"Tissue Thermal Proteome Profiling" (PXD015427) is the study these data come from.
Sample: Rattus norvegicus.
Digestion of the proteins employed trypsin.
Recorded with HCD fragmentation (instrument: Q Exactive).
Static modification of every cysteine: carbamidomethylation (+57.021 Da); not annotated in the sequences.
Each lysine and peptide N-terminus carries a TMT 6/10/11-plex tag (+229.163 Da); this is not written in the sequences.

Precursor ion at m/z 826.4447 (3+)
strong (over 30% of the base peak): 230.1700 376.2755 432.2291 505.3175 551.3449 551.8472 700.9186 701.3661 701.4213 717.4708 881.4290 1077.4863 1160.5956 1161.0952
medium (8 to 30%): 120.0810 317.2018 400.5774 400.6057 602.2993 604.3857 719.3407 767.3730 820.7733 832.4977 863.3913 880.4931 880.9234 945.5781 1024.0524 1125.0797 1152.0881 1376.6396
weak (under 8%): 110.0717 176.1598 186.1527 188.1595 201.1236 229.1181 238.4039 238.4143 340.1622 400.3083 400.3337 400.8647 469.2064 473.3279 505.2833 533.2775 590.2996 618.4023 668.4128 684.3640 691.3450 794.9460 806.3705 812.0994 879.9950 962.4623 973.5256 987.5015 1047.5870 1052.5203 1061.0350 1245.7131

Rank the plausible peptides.
SDTGESGVDLADRLDLVEK
Match probability: 0.99

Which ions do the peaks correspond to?
376.2755 -> y1, 505.3175 -> y2, 604.3857 -> y3, 717.4708 -> y4, 832.4977 -> y5, 945.5781 -> y6, 551.3449 -> y7(2+), 700.9186 -> y10(2+), 879.9950 -> y14(2+), 317.2018 -> b1, 432.2291 -> b2, 533.2775 -> b3, 590.2996 -> b4, 719.3407 -> b5, 806.3705 -> b6, 863.3913 -> b7, 962.4623 -> b8, 1077.4863 -> b9, 1376.6396 -> b12, 880.9234 -> b15(2+), 505.2833 -> a3, 691.3450 -> a5, 820.7733 -> p-NH3(3+), 201.1236 -> int DL-CO, 229.1181 -> int DL, 230.1700 -> whole tag, 551.8472 -> y7(2+) iso1, 881.4290 -> b15(2+) iso1